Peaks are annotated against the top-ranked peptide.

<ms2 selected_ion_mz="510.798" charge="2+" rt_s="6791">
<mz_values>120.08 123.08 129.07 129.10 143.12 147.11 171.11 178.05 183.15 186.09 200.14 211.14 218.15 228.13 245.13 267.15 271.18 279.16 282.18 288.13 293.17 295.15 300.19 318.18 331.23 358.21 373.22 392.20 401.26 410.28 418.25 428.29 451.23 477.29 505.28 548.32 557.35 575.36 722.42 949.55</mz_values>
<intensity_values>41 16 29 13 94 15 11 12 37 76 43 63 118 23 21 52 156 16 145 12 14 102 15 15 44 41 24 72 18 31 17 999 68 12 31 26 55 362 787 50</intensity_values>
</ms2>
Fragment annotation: 147.11 is y1 +K, 218.15 is y2 +A, 331.23 is y3 +L, 428.29 is y4 +P, 575.36 is y5 +F, 722.42 is y6 +F, 949.55 is y9 +GGI, 129.07 is b2 +AG, 186.09 is b3 +G, 129.10 is y1-H2O, 200.14 is y2-H2O, 410.28 is y4-H2O, 143.12 is int. GI-CO, 171.11 is int. GI, 183.15 is int. PL-CO, 211.14 is int. PL, 228.13 is int. GGI, 245.13 is int. FP, 267.15 is int. FF-CO, 282.18 is int. PLA, 295.15 is int. FF, 318.18 is int. GIF, 358.21 is int. FPL, 392.20 is int. FFP, 505.28 is int. IFFP, 120.08 is Imm-F
Rank 1: AGGIFFPLAK, 99%
Modifications: none
Share of listed intensity explained: 88%
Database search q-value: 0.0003
Order taken from the database: none

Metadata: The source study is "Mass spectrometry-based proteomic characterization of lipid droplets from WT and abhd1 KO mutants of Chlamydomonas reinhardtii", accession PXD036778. The material is from Chlamydomonas reinhardtii. Experimental condition: material: isolated lipid droplets; treatment: nitrogen starvation; genotype: wild type. Digest: trypsin. The instrument was Q Exactive HF.